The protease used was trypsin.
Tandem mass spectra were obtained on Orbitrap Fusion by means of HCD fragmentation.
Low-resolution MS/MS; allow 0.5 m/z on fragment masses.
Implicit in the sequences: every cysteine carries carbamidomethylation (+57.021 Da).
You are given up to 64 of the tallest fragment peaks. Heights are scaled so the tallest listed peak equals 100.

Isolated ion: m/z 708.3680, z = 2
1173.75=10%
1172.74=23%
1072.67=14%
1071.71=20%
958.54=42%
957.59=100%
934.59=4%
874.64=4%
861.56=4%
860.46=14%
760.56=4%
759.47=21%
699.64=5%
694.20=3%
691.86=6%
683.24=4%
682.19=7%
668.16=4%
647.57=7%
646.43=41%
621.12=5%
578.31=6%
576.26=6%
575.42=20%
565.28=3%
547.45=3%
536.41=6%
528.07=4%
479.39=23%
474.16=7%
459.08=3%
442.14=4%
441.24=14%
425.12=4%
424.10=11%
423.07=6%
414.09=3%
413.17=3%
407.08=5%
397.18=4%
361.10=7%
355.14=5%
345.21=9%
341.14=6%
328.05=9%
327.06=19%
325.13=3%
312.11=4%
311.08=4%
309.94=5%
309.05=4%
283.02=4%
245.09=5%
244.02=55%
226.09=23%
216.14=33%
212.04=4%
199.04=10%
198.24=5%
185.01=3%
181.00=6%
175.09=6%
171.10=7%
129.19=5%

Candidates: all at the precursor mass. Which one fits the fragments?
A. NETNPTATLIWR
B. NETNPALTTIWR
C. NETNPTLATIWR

C, i.e. NETNPTLATIWR.

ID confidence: 99%
Labelled peaks: {"y8": 957.59, "b2": 244.02, "y8 isotope": 958.54, "y5": 646.43, "a2": 216.14, "y10": 1172.74, "y8++": 479.39, "b2-H2O": 226.09, "y6": 759.47, "y9": 1071.71, "y4": 575.42, "b3-H2O": 327.06, "b4-H2O": 441.24, "y9 isotope": 1072.67, "y7": 860.46, "y10 isotope": 1173.75, "b3": 345.21, "y5 isotope": 647.57, "y2": 361.10, "y3": 474.16, "y1": 175.09, "y4 isotope": 576.26, "y9++": 536.41, "y6 isotope": 760.56, "y7 isotope": 861.56, "b4": 459.08}